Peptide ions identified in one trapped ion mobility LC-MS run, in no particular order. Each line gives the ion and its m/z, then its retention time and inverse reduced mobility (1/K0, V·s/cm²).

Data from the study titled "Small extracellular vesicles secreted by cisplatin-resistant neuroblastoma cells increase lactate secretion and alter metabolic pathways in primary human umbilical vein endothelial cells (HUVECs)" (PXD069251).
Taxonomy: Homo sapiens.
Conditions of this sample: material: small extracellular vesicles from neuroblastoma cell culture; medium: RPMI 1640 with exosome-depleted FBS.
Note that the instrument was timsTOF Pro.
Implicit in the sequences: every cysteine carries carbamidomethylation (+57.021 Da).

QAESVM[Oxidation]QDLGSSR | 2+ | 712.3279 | 14.4 min | 0.971
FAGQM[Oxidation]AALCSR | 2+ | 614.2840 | 16.0 min | 0.913
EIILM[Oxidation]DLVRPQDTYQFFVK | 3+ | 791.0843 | 51.4 min | 0.954
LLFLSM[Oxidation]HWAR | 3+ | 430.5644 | 35.9 min | 0.754
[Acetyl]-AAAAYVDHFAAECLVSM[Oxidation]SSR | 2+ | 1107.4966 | 47.0 min | 1.333
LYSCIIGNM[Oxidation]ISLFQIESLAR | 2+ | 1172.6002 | 56.4 min | 1.245
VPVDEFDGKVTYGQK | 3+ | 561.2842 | 23.8 min | 0.861
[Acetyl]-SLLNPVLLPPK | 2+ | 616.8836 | 52.9 min | 0.958
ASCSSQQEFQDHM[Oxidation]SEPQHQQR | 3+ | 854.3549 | 9.8 min | 0.939
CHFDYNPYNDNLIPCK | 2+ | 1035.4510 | 32.4 min | 1.158
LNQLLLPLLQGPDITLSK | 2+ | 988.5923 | 57.4 min | 1.165
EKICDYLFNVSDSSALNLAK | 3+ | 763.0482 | 44.6 min | 0.937
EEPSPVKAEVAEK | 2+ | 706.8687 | 13.4 min | 0.981
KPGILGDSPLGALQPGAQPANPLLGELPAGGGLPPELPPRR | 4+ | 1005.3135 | 50.8 min | 1.146
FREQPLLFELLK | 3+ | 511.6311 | 47.8 min | 0.770
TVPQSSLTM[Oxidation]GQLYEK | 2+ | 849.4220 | 24.8 min | 1.074
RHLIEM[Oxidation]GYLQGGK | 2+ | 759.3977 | 15.0 min | 1.032
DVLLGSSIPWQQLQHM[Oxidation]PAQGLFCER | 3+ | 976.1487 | 49.4 min | 1.000
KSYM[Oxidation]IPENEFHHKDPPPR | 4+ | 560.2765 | 13.2 min | 0.846
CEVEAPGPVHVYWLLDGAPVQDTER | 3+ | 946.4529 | 46.5 min | 0.978
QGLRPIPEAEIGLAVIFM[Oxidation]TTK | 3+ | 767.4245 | 53.1 min | 1.061
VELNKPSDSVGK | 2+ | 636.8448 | 12.6 min | 0.929
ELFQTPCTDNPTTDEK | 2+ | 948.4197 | 27.3 min | 1.137
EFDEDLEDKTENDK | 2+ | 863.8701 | 18.6 min | 1.084
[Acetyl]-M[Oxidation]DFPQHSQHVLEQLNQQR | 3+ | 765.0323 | 29.7 min | 0.928
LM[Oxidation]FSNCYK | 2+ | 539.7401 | 19.8 min | 0.848
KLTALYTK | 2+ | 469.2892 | 13.4 min | 0.837
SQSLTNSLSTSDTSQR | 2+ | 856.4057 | 18.6 min | 1.079
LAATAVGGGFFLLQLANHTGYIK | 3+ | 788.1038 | 53.7 min | 1.047
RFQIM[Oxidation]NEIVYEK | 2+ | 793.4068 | 26.2 min | 1.048
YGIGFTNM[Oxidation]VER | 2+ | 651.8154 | 27.5 min | 0.940
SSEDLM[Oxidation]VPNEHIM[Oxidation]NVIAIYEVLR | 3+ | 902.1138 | 49.6 min | 0.979
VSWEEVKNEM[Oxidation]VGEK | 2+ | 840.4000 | 21.9 min | 1.080
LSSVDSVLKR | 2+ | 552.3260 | 19.6 min | 0.905
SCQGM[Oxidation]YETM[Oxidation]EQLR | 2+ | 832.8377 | 15.4 min | 1.034
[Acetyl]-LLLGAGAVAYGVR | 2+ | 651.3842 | 48.9 min | 1.049
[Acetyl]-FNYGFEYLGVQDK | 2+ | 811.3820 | 50.9 min | 1.033
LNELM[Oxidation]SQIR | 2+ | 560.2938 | 19.3 min | 0.887
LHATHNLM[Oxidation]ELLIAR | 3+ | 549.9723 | 28.7 min | 0.834
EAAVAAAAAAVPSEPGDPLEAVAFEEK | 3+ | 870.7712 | 46.6 min | 1.133
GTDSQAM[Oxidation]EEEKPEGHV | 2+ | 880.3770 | 10.3 min | 1.074
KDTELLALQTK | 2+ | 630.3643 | 22.2 min | 0.944